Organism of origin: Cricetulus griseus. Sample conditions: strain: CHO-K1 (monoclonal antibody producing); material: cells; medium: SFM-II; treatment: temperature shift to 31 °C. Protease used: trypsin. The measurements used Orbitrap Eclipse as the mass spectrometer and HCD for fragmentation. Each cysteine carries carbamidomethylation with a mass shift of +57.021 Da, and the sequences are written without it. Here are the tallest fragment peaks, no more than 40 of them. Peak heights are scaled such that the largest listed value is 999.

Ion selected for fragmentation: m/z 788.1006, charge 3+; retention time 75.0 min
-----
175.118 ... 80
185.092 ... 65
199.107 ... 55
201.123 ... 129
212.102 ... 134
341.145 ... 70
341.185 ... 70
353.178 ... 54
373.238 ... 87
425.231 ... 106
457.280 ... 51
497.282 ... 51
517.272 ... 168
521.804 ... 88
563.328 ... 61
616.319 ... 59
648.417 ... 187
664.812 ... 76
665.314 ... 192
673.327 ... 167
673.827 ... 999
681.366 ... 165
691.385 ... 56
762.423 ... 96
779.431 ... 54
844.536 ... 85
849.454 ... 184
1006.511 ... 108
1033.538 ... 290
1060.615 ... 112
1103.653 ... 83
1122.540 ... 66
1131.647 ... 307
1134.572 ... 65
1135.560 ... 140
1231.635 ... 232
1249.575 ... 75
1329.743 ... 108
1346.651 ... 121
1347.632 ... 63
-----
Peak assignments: y1 = 175.118, int. PS = 185.092, int. PT = 199.107, y7^2 = 341.185, int. PSPA = 353.178, b7^2 = 373.238, y9^2 = 425.231, b9-18^2 = 457.280, y5 = 497.282, y11^2 = 517.272, b10-18^2 = 521.804, y13^2 = 616.319, b6 = 648.417, y7 = 681.366, b8 = 844.536, y9 = 849.454, y11 = 1033.538, b10 = 1060.615, a11 = 1103.653, b11 = 1131.647, y13 = 1231.635, b13 = 1329.743
Peptide call: RPLPALPVSEAPTPSPAPSPAPGR
Probability correct: 90%
Next best: none found
PTMs: none | Formula: C106H172N30O31 | Share of listed intensity explained: 50% | Cleavages seen: 10 of 23 | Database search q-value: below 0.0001 | Order not fixed by the main ion series: R1-L6, S9-E10, P12-T13, P14-S15, P16-A17, P18-S19, P20-G23